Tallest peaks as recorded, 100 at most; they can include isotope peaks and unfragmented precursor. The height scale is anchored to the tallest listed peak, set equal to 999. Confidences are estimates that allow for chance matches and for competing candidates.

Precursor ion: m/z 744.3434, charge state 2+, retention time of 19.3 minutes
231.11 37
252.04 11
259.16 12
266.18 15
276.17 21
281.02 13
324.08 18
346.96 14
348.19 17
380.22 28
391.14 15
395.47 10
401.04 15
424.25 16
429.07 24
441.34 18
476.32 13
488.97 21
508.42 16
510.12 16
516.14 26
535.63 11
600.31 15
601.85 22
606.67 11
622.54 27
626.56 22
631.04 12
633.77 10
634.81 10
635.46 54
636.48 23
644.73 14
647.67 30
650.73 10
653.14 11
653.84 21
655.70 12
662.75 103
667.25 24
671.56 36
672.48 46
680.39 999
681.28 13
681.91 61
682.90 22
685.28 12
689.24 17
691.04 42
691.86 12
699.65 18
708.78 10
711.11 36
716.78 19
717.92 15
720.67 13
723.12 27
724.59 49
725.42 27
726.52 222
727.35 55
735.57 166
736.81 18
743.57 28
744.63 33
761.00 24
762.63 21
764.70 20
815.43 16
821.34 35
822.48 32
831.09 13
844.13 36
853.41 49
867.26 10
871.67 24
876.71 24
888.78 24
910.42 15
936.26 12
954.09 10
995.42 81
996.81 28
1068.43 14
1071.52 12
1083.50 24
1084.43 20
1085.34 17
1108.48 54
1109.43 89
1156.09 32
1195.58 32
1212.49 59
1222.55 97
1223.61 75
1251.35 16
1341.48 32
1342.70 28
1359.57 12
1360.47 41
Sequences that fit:
1. KHNLC(+71.04)GETEEEK, 0.90
Chemical formula: C60H98N18O24S; Calculated mass: 1486.6722 Da; Explained intensity: 48%; Cleavages seen: 8 of 11; Neutral mass: 1486.672 Da; Residues the ladder does not order: G6-E7, T8-E9, E11-K12
Ions assigned: 276.17 [y2], 380.22 [b3], 516.14 [y4-18], 662.75 [b11-17^2 or b11-18^2], 667.25 [b5], 680.39 [y11^2], 735.57 [precursor-18^2], 821.34 [y7], 853.41 [b7], 995.42 [y8], 1083.50 [b9], 1084.43 [b9 M+1], 1108.48 [y9], 1195.58 [b10-17], 1212.49 [b10], 1222.55 [y10], 1223.61 [y10 M+1]

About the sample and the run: Organism of origin: Canis lupus familiaris. Protein cleavage by trypsin. Peptides were fragmented with CID and the spectra were recorded on LTQ Orbitrap Elite. Fragment tolerance: 0.5 m/z.